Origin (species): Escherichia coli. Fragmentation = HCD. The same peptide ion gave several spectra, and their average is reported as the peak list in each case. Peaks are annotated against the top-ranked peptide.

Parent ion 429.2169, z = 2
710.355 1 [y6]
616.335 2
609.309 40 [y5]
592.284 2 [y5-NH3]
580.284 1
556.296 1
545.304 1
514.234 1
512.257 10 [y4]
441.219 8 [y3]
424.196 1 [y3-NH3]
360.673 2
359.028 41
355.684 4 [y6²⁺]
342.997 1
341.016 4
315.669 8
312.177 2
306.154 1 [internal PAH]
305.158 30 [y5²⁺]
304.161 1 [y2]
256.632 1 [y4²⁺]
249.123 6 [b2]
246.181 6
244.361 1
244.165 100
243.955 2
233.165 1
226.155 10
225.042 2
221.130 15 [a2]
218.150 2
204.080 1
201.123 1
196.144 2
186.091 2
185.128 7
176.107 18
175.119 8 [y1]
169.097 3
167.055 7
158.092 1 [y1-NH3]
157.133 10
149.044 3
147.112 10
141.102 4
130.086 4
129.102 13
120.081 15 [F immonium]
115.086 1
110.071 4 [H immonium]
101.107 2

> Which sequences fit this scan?
FTPAHER, firm